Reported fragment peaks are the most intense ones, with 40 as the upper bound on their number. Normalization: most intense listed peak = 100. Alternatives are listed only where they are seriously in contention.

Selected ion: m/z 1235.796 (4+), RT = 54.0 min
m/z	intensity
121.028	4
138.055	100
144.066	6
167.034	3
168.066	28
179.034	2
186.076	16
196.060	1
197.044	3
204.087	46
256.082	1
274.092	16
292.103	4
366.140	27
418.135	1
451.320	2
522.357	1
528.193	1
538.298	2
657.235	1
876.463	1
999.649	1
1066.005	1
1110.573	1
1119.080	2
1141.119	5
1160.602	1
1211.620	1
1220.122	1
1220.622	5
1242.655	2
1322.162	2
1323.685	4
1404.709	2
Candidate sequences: {"[+304.2071]-VDLEDFENNTAYAK[+304.2071], glycosylated (about 2702 Da of glycan, composition uncertain), taking the precursor as the M+1 isotope peak": 0.90}
Fragment matches: HexNAc fragment 138.055, HexNAc fragment 144.066, HexNAc-2H2O 168.066, HexNAc-H2O 186.076, HexNAc 204.087, HexHexNAc 366.140, y1 451.320, y2 522.357, Hex2HexNAc 528.193, b5 876.463, Y0++ 1119.080, Y1++ 1220.622, Y2++ 1322.162

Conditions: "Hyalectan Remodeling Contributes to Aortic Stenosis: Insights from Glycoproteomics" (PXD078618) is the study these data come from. Species of origin: Homo sapiens. Recorded for this sample: material: aortic valve leaflet; extract: guanidine HCl extract, glycopeptide enriched (HILIC-Z); multiplexed groups: control valve, noncalcified and calcified regions of diseased valve, pooled reference. The protease used was trypsin. Instrument: Orbitrap Ascend (fragmentation by HCD).